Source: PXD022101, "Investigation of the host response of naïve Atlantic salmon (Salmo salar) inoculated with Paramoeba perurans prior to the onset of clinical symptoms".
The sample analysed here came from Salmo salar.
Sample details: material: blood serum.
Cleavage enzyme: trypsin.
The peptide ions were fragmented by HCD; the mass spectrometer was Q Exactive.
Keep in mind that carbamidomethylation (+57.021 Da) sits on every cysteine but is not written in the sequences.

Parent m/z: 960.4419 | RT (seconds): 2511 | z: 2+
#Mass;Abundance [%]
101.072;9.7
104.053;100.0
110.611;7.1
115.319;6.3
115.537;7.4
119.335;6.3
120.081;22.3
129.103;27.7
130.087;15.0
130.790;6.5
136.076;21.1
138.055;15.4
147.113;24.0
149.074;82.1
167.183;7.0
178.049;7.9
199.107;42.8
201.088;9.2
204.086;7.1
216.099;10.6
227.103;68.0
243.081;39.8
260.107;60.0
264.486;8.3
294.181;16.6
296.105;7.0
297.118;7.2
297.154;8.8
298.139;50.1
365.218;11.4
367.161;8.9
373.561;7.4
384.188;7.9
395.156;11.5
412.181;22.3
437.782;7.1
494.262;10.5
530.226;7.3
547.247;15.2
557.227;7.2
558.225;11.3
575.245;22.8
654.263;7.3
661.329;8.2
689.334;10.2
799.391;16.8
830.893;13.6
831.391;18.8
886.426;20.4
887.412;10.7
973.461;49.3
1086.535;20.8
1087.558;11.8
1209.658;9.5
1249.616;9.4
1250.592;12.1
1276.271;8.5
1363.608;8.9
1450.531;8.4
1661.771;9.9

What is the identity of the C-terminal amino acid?
Lysine [K].

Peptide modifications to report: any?
No, none to report.

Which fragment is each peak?
101.072 immonium Q; 104.053 immonium M; 120.081 immonium F; 129.103 y1-H2O; 130.087 y1-NH3; 136.076 immonium Y; 147.113 y1; 199.107 internal PE-CO; 201.088 internal EA; 227.103 internal PE; 243.081 b2-NH3; 260.107 b2; 294.181 y2; 298.139 internal PEA; 365.218 y3; 412.181 internal PEAN; 494.262 y4; 575.245 internal PEANY; 654.263 b6-NH3; 799.391 y7; 830.893 y15 2+; 831.391 y15 2+ iso1; 886.426 y8; 973.461 y9; 1086.535 y10; 1249.616 y11

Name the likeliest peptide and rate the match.
MQPEANYISSGTFEAFK
Est. probability: 0.99

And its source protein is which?
Complement C5 isoform X1 (c5, A0A1S3PRG9), residues 231 to 247.